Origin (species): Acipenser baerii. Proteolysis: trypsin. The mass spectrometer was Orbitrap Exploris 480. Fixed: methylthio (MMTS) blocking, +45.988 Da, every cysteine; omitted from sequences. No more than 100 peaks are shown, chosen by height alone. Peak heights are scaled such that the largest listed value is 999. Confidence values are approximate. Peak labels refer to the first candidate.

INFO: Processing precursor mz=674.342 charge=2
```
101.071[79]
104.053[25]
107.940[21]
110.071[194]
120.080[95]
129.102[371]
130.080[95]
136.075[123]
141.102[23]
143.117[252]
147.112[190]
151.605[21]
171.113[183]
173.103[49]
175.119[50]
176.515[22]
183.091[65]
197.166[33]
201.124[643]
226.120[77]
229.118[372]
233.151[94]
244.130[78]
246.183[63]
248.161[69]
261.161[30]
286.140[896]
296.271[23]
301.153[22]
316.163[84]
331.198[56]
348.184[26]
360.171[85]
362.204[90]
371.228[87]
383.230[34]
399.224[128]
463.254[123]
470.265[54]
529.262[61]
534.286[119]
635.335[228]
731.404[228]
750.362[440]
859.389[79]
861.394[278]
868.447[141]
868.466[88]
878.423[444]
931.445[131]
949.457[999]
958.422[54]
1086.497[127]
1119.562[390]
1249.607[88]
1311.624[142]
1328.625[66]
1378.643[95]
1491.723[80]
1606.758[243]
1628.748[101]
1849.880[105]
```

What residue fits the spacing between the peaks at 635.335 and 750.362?
gap=115.027; residue=aspartate (D); residue mass=115.027

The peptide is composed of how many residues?
The peptide is 13 residues long.

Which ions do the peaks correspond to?
y9 at 949.457, b3 at 286.140, a2 at 201.124, y8 at 878.423, y7 at 750.362, y11 at 1119.562, b2 at 229.118, y1-H2O at 129.102, y8-NH3 at 861.394, internal LG-CO at 143.117, y6 at 635.335, y1 at 147.112, internal LG at 171.113, y9-H2O at 931.445, b4 at 399.224, y4 at 463.254, y5 at 534.286, y3 at 362.204, a4 at 371.228, immonium Q at 101.071, y2 at 248.161, b5 at 470.265

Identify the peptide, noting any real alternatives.
DLGLAQDTATNTK - very strong

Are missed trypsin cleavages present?
The peptide contains none.